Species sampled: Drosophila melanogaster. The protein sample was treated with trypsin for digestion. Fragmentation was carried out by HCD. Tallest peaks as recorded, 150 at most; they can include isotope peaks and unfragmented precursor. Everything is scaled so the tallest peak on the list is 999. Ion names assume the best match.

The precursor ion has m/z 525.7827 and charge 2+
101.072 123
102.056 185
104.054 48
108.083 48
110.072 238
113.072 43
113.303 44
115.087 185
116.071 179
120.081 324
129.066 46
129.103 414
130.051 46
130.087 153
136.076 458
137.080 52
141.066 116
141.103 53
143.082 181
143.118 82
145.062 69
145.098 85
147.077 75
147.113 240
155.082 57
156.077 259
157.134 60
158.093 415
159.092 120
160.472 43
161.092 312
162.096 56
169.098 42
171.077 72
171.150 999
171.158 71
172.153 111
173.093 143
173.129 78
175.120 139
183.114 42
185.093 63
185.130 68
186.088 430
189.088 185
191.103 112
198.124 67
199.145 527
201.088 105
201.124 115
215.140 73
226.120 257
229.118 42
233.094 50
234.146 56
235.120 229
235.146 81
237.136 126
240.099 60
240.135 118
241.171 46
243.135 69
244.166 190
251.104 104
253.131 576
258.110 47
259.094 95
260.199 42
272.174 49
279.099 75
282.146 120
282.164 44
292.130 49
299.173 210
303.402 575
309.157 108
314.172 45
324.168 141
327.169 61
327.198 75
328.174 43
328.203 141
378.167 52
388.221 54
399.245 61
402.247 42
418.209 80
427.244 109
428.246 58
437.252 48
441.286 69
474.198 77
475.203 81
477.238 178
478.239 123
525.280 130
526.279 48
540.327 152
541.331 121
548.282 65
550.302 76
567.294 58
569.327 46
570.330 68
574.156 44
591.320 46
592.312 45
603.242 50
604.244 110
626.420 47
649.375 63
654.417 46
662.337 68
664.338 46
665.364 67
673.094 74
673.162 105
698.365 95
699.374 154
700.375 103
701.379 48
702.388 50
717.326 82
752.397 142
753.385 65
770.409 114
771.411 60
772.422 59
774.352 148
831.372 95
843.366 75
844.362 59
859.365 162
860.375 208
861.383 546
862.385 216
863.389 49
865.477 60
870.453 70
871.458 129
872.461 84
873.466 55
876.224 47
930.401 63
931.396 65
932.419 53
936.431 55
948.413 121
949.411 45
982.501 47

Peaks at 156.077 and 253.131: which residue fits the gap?
Here the gap is 97.054, a match for proline (P) with its residue mass of 97.053.

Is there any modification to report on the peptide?
None to report.

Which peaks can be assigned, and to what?
- y1, 156.077
- y2, 253.131
- y3, 324.168
- y4, 437.252
- y6, 665.364
- y7, 752.397
- y8, 865.477
- b2, 186.088
- b3, 299.173
- y2-H2O, 235.120
- y5-H2O, 548.282
- b3-NH3, 282.146
- a2, 158.093
- immonium E, 102.056
- immonium H, 110.072

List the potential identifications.
NAISVEIAPH - 99%

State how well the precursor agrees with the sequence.
The calculated value is m/z 525.7826, and the resulting error is +0.3 ppm.

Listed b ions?
b2 and b3.

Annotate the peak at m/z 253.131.
m/z 253.131 is identified as y2, representing the last 2 residues (PH), charge 1+.